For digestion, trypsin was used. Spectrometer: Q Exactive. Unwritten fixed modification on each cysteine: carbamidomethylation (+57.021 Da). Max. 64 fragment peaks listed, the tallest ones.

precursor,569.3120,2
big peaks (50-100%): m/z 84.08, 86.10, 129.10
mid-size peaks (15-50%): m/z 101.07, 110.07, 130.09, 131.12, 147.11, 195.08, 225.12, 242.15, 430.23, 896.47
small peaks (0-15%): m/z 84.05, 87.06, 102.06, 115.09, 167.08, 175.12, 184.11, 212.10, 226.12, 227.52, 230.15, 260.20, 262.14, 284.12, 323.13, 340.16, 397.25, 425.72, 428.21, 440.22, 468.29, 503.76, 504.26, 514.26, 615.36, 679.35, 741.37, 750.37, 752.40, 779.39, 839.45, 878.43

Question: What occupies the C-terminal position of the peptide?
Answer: Lysine (K).

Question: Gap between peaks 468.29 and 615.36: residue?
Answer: Here the gap is 147.07, a match for phenylalanine (F) with its residue mass of 147.07.

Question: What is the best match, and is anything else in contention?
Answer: LQGSHFAHLK 99%

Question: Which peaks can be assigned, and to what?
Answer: 86.10 Imm-L/I, 84.08 Imm-K-NH3, 129.10 y1-H2O, 896.47 y8, 147.11 y1, 130.09 y1-NH3, 242.15 b2, 101.07 Imm-Q, 110.07 Imm-H, 225.12 b2-NH3, 504.26 y9-NH3 2+, 260.20 y2, 503.76 y9-H2O 2+, 84.05 Imm-Q-NH3, 468.29 y4, 615.36 y5, 839.45 y7, 878.43 b8, 397.25 y3, 741.37 b7

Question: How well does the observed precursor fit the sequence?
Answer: The calculated value is m/z 569.3118, and the resulting error is +0.3 ppm.

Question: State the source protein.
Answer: Crotonyl-CoA reductase (Pden_3873, A1B8U5), residues 353 to 362.

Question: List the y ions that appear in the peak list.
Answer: y1, y2, y3, y4, y5, y7 and y8.

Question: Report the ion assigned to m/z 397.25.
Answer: m/z 397.25 is y3: the last 3 residues (HLK), charge 1+.